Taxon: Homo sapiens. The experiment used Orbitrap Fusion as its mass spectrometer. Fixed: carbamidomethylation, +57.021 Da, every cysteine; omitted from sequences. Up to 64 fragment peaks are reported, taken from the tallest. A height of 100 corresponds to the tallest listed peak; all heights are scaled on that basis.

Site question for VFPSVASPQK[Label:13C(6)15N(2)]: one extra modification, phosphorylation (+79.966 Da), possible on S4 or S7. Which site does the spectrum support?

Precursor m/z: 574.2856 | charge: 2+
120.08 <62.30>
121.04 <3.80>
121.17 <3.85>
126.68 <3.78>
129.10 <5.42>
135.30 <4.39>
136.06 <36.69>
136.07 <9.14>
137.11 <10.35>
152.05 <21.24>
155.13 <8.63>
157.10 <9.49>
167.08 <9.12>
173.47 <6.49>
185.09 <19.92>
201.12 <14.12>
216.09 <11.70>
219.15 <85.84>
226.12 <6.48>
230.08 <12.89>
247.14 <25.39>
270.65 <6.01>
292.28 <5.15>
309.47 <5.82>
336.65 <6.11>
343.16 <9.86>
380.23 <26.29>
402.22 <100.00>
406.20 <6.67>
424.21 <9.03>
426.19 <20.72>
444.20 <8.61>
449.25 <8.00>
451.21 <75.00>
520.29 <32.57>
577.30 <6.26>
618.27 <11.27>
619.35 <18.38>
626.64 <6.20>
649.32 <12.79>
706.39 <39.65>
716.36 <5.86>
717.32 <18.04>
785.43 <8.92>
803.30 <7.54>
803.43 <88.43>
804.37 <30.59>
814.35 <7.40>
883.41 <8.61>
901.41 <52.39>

For y5 at 618.27 and y6 at 717.32, S7 gives a match and placement on S4 gives none. S7 is the modified position, so the peptide reads VFPSVAS[Phospho]PQK[Label:13C(6)15N(2)].

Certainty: 99%
Peaks accounted for:
- immonium F, 120.08
- y1-H2O, 137.11
- y1, 155.13
- int(PS-CO), 157.10
- int(PS-H2O), 167.08
- int(PS), 185.09
- a2, 219.15
- int(PQ), 226.12
- b2, 247.14
- y3, 380.23
- y8-H3PO4²⁺, 402.22
- y4-H3PO4, 449.25
- y8²⁺, 451.21
- y5-H3PO4, 520.29
- y5, 618.27
- y6-H3PO4, 619.35
- y7-H3PO4, 706.39
- y6, 717.32
- y8-H3PO4, 803.43
- y7, 804.37
- y8-H2O, 883.41
- y8, 901.41